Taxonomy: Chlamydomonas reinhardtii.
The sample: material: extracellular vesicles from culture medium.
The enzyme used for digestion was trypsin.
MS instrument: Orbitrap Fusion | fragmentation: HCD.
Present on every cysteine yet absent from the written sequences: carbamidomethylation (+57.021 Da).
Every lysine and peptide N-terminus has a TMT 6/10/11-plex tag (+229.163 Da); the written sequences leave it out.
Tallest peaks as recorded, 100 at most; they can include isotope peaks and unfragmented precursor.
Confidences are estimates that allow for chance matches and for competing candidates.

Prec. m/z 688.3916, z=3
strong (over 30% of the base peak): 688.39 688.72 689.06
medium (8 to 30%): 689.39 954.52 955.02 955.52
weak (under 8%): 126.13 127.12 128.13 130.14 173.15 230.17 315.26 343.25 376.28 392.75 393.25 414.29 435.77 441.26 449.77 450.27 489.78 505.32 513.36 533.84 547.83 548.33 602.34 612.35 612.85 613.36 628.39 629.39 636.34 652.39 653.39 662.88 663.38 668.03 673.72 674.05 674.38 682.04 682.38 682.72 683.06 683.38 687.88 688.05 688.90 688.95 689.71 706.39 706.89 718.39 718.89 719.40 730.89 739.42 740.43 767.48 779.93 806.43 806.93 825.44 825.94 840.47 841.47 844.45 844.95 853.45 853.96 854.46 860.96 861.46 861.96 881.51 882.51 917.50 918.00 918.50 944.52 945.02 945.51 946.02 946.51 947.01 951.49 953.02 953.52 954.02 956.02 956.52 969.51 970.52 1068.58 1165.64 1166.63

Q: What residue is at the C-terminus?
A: Lysine [K].

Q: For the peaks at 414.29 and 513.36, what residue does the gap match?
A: Difference 99.07, in line with valine (V) (residue mass 99.07).

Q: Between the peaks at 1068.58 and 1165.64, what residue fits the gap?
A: Peak-to-peak difference 97.06; matches proline (P), residue mass 97.05.

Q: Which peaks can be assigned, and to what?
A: 126.13 = reporter, 127.12 = reporter, 128.13 = reporter, 130.14 = reporter, 230.17 = cleaved tag, 315.26 = a1, 343.25 = b1, 376.28 = y1, 392.75 = b5^2, 393.25 = b5^2 M+1, 414.29 = b2, 441.26 = b6-NH3^2, 449.77 = b6^2, 450.27 = b6^2 M+1, 489.78 = b7-NH3^2, 505.32 = y2, 513.36 = b3, 547.83 = b8^2, 548.33 = b8^2 M+1, 612.35 = b9^2, 612.85 = b9^2 M+1, 613.36 = b9^2 M+2, 628.39 = b4, 629.39 = b4 M+1, 652.39 = y3, 653.39 = y3 M+1, 662.88 = b10^2, 663.38 = b10^2 M+1, 682.38 = p-H2O^3, 682.72 = p-H2O^3 M+1, 683.06 = p-H2O^3 M+2, 688.39 = p^3, 688.72 = p^3 M+1, 689.06 = p^3 M+2, 689.39 = p^3 M+3, 706.39 = b11^2, 706.89 = b11^2 M+1, 718.39 = y10^2, 718.89 = y10^2 M+1, 719.40 = y10^2 M+2, 739.42 = y4, 740.43 = y4 M+1, 779.93 = b12^2, 825.44 = y12^2, 825.94 = y12^2 M+1, 840.47 = y5, 841.47 = y5 M+1, 844.45 = b13^2, 844.95 = b13^2 M+1, 860.96 = y13^2, 861.46 = y13^2 M+1, 861.96 = y13^2 M+2, 881.51 = b6-NH3, 882.51 = b6-NH3 M+1, 951.49 = y6-H2O, 969.51 = y6, 970.52 = y6 M+1, 1068.58 = y7, 1165.64 = y8, 1166.63 = y8 M+1

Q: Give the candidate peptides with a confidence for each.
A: IAVDRNPVETSFEK
How sure: 0.99
Could also be: nothing close

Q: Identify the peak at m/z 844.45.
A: m/z 844.45 is labelled b13^2, which refers to the first 13 residues (IAVDRNPVETSFE), charge 2+.

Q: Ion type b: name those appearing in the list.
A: b1, b2, b3, b4, b5, b6, b8, b9, b10, b11, b12 and b13.

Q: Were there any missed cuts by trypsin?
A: 1, namely after R5.